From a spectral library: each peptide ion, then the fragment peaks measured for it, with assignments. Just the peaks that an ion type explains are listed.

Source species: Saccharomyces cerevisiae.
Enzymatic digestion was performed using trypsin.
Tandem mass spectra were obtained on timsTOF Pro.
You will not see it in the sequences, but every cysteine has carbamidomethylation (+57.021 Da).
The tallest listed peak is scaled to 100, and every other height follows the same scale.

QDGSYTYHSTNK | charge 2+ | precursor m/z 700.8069
  244.0966(1) (b2)
  362.2030(4) (y3)
  370.1330(3) (b4-H2O)
  371.1178(2) (b4-NH3)
  388.1459(2) (b4)
  449.2321(4) (y4)
  511.2069(2) (b9-H2O(2+))
  586.2930(6) (y5)
  634.2405(1) (b6-H2O)
  635.2270(3) (b6-NH3)
  636.7752(7) (y11(2+))
  691.7941(60) (prec-H2O(2+))
  732.3397(2) (y6-NH3)
  749.3565(8) (y6)
  832.3873(1) (y7-H2O)
  850.4022(9) (y7)
  952.3831(2) (b8)
  1013.4675(4) (y8)
  1157.5173(9) (y10)
  1400.6028(100) (prec)
Match confidence: 0.99

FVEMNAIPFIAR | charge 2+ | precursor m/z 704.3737
  219.1474(6) (a2)
  247.1435(5) (b2)
  317.1285(1) (int(MNA))
  357.1223(2) (int(EMN-H2O))
  359.2354(2) (y3)
  375.1297(3) (int(EMN))
  376.1861(13) (b3)
  430.2131(4) (int(MNAI))
  507.2230(3) (b4)
  581.3047(5) (y10(2+))
  586.3348(2) (y5-NH3)
  603.3598(100) (y5)
  604.2424(4) (b5-NH3)
  622.3283(2) (y11-NH3(2+))
  675.2766(4) (b6-NH3)
  692.3002(15) (b6)
  716.4426(23) (y6)
  787.4805(21) (y7)
  788.3583(5) (b7-NH3)
  805.3871(5) (b7)
  901.5214(30) (y8)
  1032.5549(15) (y9)
  1161.6072(4) (y10)
  1162.6001(10) (b10)
  1407.7446(13) (prec)
Match confidence: 0.99

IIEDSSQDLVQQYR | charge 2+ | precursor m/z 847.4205
  338.1817(8) (y2)
  356.2190(8) (b3)
  358.1592(2) (int(IED))
  418.1519(1) (int(DSSQ))
  449.2140(1) (y3-NH3)
  466.2387(9) (y3)
  471.2453(6) (b4)
  530.2775(2) (a5)
  558.2737(5) (b5)
  577.2686(4) (y4-NH3)
  594.2974(29) (y4)
  627.3014(4) (b6-H2O)
  693.3654(13) (y5)
  725.3276(2) (y12-H2O(2+))
  725.8304(3) (y12-NH3(2+))
  755.3458(2) (b7-H2O)
  773.3569(6) (b7)
  790.8819(3) (y13(2+))
  806.4475(8) (y6)
  888.3907(1) (b8)
  921.4737(12) (y7)
  983.4525(2) (b9-H2O)
  1001.4719(3) (b9)
  1049.5424(1) (y8)
  1136.5699(2) (y9)
  1467.6656(13) (y12)
  1693.8389(100) (prec)
Match confidence: 0.99

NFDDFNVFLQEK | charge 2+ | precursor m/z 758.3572
  234.1229(46) (a2)
  262.1196(15) (b2)
  276.1567(10) (y2)
  360.1160(6) (b3-NH3)
  377.1479(42) (b3)
  378.1323(13) (int(FDD))
  386.2040(13) (y3-H2O)
  404.2181(20) (y3)
  475.1441(10) (b4-NH3)
  492.1718(65) (b4)
  500.2791(13) (y4-NH3)
  517.2903(35) (y4)
  639.2433(30) (b5)
  664.3619(100) (y5)
  701.3460(6) (y11(2+))
  763.4305(24) (y6)
  835.3239(12) (b7-NH3)
  852.3416(13) (b7)
  860.4473(8) (y7-NH3)
  877.4836(68) (y7)
  1024.5349(11) (y8)
  1112.4939(12) (b9)
  1254.6062(22) (y10)
Match confidence: 0.99